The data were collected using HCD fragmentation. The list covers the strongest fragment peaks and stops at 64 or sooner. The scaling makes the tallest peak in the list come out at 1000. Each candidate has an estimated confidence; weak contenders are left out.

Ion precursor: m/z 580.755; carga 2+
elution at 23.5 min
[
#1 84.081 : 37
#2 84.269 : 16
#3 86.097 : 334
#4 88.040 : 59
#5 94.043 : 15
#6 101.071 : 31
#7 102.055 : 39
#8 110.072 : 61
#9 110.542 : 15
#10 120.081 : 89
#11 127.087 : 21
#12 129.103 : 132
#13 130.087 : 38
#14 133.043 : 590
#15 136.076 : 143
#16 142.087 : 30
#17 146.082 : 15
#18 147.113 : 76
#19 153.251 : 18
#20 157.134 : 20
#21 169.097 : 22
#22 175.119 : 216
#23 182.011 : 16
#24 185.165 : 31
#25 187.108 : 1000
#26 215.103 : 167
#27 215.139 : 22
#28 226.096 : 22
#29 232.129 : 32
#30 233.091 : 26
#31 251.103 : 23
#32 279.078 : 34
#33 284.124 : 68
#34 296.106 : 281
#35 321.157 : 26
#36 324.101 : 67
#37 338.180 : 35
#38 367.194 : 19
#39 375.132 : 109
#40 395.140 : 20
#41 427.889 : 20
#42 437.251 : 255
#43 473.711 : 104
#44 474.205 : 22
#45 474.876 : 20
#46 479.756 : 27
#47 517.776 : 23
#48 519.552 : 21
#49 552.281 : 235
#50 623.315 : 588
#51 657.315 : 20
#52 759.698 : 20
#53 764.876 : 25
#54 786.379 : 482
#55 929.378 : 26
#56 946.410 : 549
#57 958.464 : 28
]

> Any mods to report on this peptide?
Yes, it is modified: carbamidomethylation on C3.

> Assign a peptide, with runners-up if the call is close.
DVC[+57.0215]YADVYR
Chance of being right: 0.99

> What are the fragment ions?
175.119: y1 | 338.180: y2 | 437.251: y3 | 552.281: y4 | 623.315: y5 | 786.379: y6 | 946.410: y7 | 473.711: y7++ | 215.103: b2 | 375.132: b3 | 321.157: y2-NH3 | 929.378: y7-NH3 | 88.040: a1 | 187.108: a2 | 296.106: C[+57.0215]Y-CO internal | 324.101: C[+57.0215]Y internal | 395.140: C[+57.0215]YA internal | 133.043: Imm-C(cam) | 136.076: Imm-Y